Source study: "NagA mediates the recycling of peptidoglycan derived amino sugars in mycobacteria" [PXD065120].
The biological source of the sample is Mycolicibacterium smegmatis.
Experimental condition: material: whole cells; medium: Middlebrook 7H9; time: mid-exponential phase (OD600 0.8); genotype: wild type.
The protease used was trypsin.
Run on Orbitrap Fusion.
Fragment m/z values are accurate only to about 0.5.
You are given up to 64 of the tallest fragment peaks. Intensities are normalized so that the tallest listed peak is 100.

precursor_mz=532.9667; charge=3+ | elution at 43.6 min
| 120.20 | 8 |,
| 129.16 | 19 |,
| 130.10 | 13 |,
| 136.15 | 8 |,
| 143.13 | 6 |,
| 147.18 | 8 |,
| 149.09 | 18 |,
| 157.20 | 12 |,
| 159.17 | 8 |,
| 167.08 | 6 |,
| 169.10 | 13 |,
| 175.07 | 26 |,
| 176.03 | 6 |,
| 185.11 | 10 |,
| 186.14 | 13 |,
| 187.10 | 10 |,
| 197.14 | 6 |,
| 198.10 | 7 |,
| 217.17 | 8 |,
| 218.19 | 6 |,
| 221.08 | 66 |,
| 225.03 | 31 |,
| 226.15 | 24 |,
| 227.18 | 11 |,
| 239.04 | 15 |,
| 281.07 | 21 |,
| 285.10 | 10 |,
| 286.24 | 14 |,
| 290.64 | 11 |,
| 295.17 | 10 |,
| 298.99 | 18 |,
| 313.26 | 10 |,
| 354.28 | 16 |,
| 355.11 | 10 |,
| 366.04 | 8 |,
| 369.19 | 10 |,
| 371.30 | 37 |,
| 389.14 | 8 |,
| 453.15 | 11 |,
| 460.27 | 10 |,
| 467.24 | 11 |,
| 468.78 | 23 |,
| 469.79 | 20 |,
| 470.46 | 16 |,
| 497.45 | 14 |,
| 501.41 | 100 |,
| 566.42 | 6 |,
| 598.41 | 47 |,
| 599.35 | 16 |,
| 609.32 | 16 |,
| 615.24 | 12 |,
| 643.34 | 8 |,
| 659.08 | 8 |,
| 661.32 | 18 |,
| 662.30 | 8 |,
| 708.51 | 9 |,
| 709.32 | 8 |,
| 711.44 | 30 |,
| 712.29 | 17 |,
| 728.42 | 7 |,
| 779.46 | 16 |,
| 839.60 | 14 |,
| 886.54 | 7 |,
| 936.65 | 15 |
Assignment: GKSPYGAPQLQVPVR (confidence 99%)
Modifications: none | Formula: C72H117N21O20 | Theoretical neutral mass: 1595.8784 Da | Explained intensity: 34% | Backbone bonds with an ion: 8 of 14 | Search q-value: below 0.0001 | Protein: Histidinol-phosphate aminotransferase (hisC, A0QX82) | Species: Mycolicibacterium smegmatis | Neutral mass: 1595.878 Da
Peak assignments: Y immonium 136.15, y1-18 157.20, b2-17 169.10, y1 175.07, b2 186.14, y3-17 354.28, y3 371.30, y8^2 468.78, y4 470.46, y5 598.41, y5+i 599.35, b7-18 643.34, b7 661.32, b7+i 662.30, y6 711.44, y6+i 712.29, y7 839.60, b9 886.54, y8 936.65